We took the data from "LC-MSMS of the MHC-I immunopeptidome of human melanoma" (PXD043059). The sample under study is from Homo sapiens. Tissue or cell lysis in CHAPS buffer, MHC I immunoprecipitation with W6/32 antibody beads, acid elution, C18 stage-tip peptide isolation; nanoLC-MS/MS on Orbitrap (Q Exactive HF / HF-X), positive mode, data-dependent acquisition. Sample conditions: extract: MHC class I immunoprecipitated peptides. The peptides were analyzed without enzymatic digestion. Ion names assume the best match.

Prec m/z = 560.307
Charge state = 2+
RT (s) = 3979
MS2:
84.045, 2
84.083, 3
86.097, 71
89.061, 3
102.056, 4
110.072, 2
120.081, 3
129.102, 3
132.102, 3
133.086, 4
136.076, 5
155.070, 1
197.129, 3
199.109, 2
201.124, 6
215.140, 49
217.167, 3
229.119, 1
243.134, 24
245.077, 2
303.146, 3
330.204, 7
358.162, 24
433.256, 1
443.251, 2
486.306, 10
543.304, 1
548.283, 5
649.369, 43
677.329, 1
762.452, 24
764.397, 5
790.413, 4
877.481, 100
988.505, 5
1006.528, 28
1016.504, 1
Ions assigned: 132.10 (y1), 330.20 (y3), 486.31 (y4), 649.37 (y5), 762.45 (y6), 877.48 (y7), 1006.53 (y8), 243.13 (b2), 358.16 (b3), 790.41 (b6), 988.51 (b8), 215.14 (a2), 199.11 (PT internal), 201.12 (DI-CO internal), 229.12 (DI internal), 245.08 (ED internal), 433.26 (IYR internal), 548.28 (DIYR internal), 84.05 (imm. E-H2O), 86.10 (imm. L/I), 102.06 (imm. E), 136.08 (imm. Y)
Sequences that fit:
1. LEDIYRPTI [very high]
Matched intensity: 92%; Protein match: WD repeat-containing protein 91 (WDR91, A4D1P6); Order not shown by the fragments: P7-T8